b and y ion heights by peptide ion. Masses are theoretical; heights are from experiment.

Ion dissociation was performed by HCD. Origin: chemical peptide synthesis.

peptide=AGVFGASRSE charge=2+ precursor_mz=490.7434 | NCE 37
129.066 6 <b2>
148.060 1 <y1>
228.134 24 <b3>
235.092 4 <y2>
275.135 1 <y5(2+)>
303.646 1 <y6(2+)>
375.203 1 <b4>
377.180 4 <y7(2+)>
391.194 3 <y3>
417.217 1 <b9(2+)>
432.224 1 <b5>
478.226 13 <y4>
503.261 1 <b6>
549.263 19 <y5>
606.284 100 <y6>
746.394 1 <b8>
753.353 64 <y7>
852.421 2 <y8>
909.442 3 <y9>

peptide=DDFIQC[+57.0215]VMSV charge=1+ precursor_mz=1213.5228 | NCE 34
205.118 3 <y2>
231.061 10 <b2>
336.159 5 <y3>
378.130 100 <b3>
491.214 41 <b4>
595.258 3 <y5>
619.272 12 <b5>
723.316 2 <y6>
779.303 17 <b6>
878.371 6 <b7>
1009.412 1 <b8>

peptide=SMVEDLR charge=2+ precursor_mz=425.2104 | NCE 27
175.119 5 <y1>
219.080 29 <b2>
288.203 45 <y2>
316.174 5 <y5(2+)>
318.148 2 <b3>
381.694 2 <y6(2+)>
403.230 11 <y3>
532.273 37 <y4>
631.341 100 <y5>
762.381 3 <y6>

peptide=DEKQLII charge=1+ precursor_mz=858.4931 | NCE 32
132.102 1 <y1>
245.077 8 <b2>
245.186 6 <y2>
373.172 40 <b3>
486.329 5 <y4>
501.230 99 <b4>
614.314 100 <b5>
614.424 11 <y5>
727.398 38 <b6>
743.466 2 <y6>

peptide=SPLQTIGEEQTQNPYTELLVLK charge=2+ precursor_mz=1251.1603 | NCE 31
147.113 15 <y1>
185.092 19 <b2>
260.197 41 <y2>
298.176 34 <b3>
359.265 42 <y3>
426.235 78 <b4>
472.349 35 <y4>
527.282 67 <b5>
585.433 24 <y5>
640.366 41 <b6>
697.388 13 <b7>
714.476 17 <y6>
815.524 19 <y7>
826.430 23 <b8>
931.481 5 <y16(2+)>
955.473 19 <b9>
978.587 6 <y8>
988.023 2 <y17(2+)>
1038.547 2 <y18(2+)>
1075.640 100 <y9>
1083.532 15 <b10>
1102.576 3 <y19(2+)>
1184.579 10 <b11>
1189.683 42 <y10>
1312.638 15 <b12>
1317.741 19 <y11>
1418.789 33 <y12>
1426.681 29 <b13>
1546.848 19 <y13>
1675.890 23 <y14>
1804.933 10 <y15>
1861.954 57 <y16>
1975.038 12 <y17>

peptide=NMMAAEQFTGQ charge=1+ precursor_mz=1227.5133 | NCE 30
147.076 24 <y1>
204.098 24 <y2>
246.091 69 <b2>
305.146 40 <y3>
377.131 100 <b3>
448.168 68 <b4>
452.214 34 <y4>
519.205 36 <b5>
580.273 23 <y5>
648.248 49 <b6>
776.307 27 <b7>
923.375 21 <b8>